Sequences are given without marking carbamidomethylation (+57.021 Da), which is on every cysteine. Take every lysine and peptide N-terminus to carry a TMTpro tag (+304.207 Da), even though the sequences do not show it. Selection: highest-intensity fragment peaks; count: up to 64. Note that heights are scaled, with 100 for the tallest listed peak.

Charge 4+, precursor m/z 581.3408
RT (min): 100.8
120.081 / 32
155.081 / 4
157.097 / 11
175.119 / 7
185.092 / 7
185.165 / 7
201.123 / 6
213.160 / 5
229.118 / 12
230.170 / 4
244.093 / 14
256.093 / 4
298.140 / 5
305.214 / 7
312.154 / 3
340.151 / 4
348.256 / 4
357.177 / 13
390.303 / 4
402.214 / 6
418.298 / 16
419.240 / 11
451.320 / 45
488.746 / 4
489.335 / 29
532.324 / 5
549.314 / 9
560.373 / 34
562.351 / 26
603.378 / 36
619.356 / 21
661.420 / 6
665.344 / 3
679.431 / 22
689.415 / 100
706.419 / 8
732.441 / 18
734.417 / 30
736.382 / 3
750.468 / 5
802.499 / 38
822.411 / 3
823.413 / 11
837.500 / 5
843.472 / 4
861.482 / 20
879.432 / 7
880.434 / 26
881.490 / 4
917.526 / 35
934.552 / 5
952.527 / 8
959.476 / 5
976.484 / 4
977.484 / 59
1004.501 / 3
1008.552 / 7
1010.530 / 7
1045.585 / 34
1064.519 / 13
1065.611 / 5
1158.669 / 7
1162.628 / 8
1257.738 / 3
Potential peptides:
- LAAELDQLVIDSAVEK | confident, 99%
PTMs: only the fixed ones
Mass error: +0.1 ppm
Intensity explained: 53%
Source protein: Arf-GAP with coiled-coil, ANK repeat and PH domain-containing protein (Acap3, A0A8I6A5L6)
Residues: 218-233
Protein's organism: Rattus norvegicus
Order not fixed by the main ion series: V14-E15
Ions assigned: 185.165 int. LV-28, 201.123 int. LD-28, 213.160 int. LV, 229.118 int. LD, 244.093 int. DQ, 305.214 tag ion, 357.177 int. LDQ, 390.303 a1, 418.298 b1, 451.320 y1, 489.335 b2, 560.373 b3, 562.351 y2-18, 661.420 y3-18, 679.431 y3, 689.415 b4, 750.468 y4, 802.499 b5, 837.500 y5, 917.526 b6, 952.527 y6, 1045.585 b7, 1065.611 y7, 1158.669 b8, 1257.738 b9

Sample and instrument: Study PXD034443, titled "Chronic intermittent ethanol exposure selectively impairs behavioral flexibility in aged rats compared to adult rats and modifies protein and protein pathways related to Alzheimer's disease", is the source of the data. The sample analysed here came from Rattus norvegicus. The sample: material: hippocampus; time: aged (70 weeks old at start); tmt mix: ethanol gavage and water gavage rats; fraction: 23. Enzymatic digestion was performed using trypsin. These spectra were measured on Q Exactive HF.